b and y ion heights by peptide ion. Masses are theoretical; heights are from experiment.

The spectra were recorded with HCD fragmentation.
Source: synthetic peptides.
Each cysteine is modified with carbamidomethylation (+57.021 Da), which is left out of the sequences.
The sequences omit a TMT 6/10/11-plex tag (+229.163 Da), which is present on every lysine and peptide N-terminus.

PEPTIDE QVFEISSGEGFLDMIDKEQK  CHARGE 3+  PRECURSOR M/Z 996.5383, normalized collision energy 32
120.081 , 4 = imm. F
358.229 , 34 = b1
376.276 , 39 = y1
457.297 , 32 = b2
495.821 , 100 = y4++
504.334 , 27 = y2
553.335 , 8 = y5++
604.366 , 14 = b3
609.877 , 7 = y6++
633.377 , 8 = y3
675.397 , 79 = y7++
732.910 , 13 = y8++
733.408 , 38 = b4
789.452 , 9 = y9++
846.492 , 32 = b5
862.987 , 9 = y10++
891.497 , 30 = y11++
933.524 , 14 = b6
956.018 , 5 = y12++
984.529 , 17 = y13++
1020.556 , 7 = b7
1028.045 , 18 = y14++
1071.561 , 38 = y15++
1105.662 , 14 = y5
1128.103 , 21 = y16++
1192.625 , 19 = y17++
1206.620 , 12 = b9
1218.746 , 6 = y6
1242.640 , 17 = b18++
1263.642 , 7 = b10
1266.159 , 29 = y18++
1306.670 , 12 = b19++
1315.693 , 33 = y19++
1349.786 , 6 = y7
1410.710 , 6 = b11
1464.813 , 10 = y8
1523.794 , 5 = b12
1577.897 , 6 = y9
1638.821 , 24 = b13
1997.973 , 8 = b16

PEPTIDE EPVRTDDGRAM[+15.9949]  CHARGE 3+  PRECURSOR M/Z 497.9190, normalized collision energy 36
166.053 , 24 = y1
237.090 , 12 = y2
356.221 , 20 = b4++
359.213 , 64 = b1
450.213 , 32 = y4
456.266 , 24 = b2
464.258 , 60 = b6++
521.772 , 100 = b7++
550.283 , 16 = b8++
555.334 , 20 = b3
565.240 , 20 = y5
567.272 , 20 = y10++
663.852 , 8 = b10++
680.267 , 8 = y6
781.315 , 8 = y7

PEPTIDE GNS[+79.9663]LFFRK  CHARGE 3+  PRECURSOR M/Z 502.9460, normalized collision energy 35
266.692 , 22 = y2++
287.192 , 19 = b1
340.226 , 72 = y3++
376.276 , 100 = y1
401.235 , 26 = b2
413.760 , 96 = y4++
566.281 , 2 = b7++
568.233 , 3 = b3
828.385 , 6 = b5

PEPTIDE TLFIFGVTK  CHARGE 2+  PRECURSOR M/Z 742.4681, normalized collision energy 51
331.218 , 100 = b1
376.276 , 20 = y1
444.302 , 77 = b2
477.323 , 17 = y2
576.392 , 4 = y3
591.370 , 51 = b3
633.413 , 6 = y4
704.454 , 10 = b4
780.482 , 4 = y5
851.523 , 3 = b5
893.566 , 1 = y6
908.544 , 2 = b6

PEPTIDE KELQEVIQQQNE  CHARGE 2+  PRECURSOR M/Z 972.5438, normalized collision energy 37
148.060 , 6 = y1
262.103 , 11 = y2
390.162 , 5 = y3
587.428 , 16 = b1
593.366 , 100 = b6++
649.908 , 36 = b7++
713.937 , 20 = b8++
716.471 , 17 = b2
777.966 , 6 = b9++
829.555 , 9 = b3
957.613 , 14 = b4
1086.656 , 41 = b5
1185.724 , 25 = b6
1298.808 , 9 = b7
1426.867 , 3 = b8

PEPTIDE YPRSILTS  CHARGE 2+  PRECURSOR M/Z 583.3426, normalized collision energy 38
106.050 , 9 = y1
207.098 , 69 = y2
320.182 , 5 = y3
367.213 , 44 = b4++
393.234 , 99 = b1
423.755 , 41 = b5++
480.297 , 68 = b6++
490.286 , 6 = b2
530.821 , 100 = b7++
646.387 , 5 = b3
733.419 , 5 = b4
773.452 , 96 = y7
846.503 , 8 = b5
959.588 , 15 = b6

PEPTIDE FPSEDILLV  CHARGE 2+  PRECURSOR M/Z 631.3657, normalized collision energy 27
118.086 , 1 = y1
231.170 , 39 = y2
344.254 , 2 = y3
377.239 , 4 = b1
561.323 , 1 = b3
690.366 , 3 = b4
805.393 , 75 = b5
918.477 , 100 = b6
1031.561 , 83 = b7
1144.645 , 3 = b8

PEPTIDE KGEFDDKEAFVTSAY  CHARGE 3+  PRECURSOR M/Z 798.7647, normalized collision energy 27
182.081 , 75 = y1
253.118 , 64 = y2
294.218 , 7 = b1++
340.150 , 21 = y3
387.250 , 21 = b3++
441.198 , 25 = y4
460.784 , 7 = b4++
518.297 , 68 = b5++
540.266 , 7 = y5
575.811 , 75 = b6++
587.428 , 7 = b1
754.440 , 11 = b7++
818.961 , 36 = b8++
854.480 , 46 = b9++
928.014 , 93 = b10++
977.548 , 100 = b11++
1028.072 , 54 = b12++
1035.588 , 7 = b5
1071.588 , 32 = b13++
1107.106 , 25 = b14++
1150.615 , 7 = b6
1244.672 , 14 = y9
1359.699 , 7 = y10

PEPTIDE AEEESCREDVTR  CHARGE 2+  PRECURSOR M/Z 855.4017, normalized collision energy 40
175.119 , 76 = y1
276.167 , 11 = y2
301.207 , 31 = b1
375.235 , 100 = y3
430.250 , 37 = b2
490.262 , 27 = y4
511.738 , 9 = y8++
546.253 , 7 = b7++
559.292 , 35 = b3
619.305 , 19 = y5
640.780 , 14 = y10++
668.288 , 57 = b9++
688.335 , 46 = b4
768.346 , 15 = b11++
775.367 , 25 = b5
935.398 , 10 = b6
1091.499 , 10 = b7
1335.568 , 21 = b9